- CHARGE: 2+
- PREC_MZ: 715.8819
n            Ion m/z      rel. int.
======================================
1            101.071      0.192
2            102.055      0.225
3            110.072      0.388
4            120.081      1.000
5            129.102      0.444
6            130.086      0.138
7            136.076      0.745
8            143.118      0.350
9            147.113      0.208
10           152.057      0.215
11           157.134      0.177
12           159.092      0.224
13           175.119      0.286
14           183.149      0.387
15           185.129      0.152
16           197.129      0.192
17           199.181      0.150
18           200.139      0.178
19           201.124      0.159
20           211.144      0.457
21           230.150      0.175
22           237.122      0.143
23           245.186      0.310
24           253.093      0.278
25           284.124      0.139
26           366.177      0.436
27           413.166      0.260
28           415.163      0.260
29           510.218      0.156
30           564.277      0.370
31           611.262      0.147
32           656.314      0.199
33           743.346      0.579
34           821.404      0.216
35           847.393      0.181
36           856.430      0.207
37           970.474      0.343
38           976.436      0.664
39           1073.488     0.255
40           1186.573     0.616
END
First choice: DHLPTPGEEPLIL (firm, 99%)
Modified residues: none
Formula: C65H103N15O21
Theoretical neutral mass: 1429.7453 Da
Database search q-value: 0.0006
Protein match: NADH-cytochrome b5 reductase 3 (Cyb5r3, Q9DCN2)
Organism: Mus musculus
Specificity: one end was not made by the enzyme
Stretches of unproven order: D1-H2, P4-T5, P6-E8
Ions assigned: 102.06: imm E | 110.07: imm H | 245.19: y2 | 253.09: b2 | 284.12: internal-PGE | 366.18: b3 | 413.17: internal-PGEE | 510.22: internal-PGEEP | 564.28: b5 | 847.39: b8 | 976.44: b9 | 1073.49: b10 | 1186.57: b11

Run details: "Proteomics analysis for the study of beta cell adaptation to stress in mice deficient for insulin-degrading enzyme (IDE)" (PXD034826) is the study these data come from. The sample is from Mus musculus. Conditions of this sample: strain: NOD; material: pancreatic islets. Peptides were produced with trypsin as the protease. Instrument used: timsTOF. Processing: isotope clusters collapsed and converted to charge 1; other peaks left as measured.